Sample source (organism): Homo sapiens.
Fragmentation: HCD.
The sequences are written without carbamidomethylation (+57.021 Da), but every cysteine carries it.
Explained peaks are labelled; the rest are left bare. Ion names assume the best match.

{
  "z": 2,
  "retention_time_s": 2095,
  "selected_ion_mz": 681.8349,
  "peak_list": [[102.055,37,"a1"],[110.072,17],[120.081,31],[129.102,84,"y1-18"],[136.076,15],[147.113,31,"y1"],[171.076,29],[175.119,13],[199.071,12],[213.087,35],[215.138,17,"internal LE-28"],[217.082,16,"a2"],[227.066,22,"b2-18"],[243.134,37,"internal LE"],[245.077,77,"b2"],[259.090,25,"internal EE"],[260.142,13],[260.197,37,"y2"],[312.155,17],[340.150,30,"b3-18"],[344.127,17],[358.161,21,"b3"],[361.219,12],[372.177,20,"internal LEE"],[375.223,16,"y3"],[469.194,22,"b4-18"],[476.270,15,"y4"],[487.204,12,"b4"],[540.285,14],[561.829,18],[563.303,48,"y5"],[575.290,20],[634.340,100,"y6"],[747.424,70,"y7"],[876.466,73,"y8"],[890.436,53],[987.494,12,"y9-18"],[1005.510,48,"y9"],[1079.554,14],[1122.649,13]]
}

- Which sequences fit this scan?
  #1 EDLEEIASTDLK | almost certain, 99%

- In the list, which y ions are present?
  y1, y2, y3, y4, y5, y6, y7, y8 and y9.

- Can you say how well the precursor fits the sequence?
  m/z (calc) = 681.8354; error = -0.7 ppm.

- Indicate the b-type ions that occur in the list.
  b2, b3 and b4.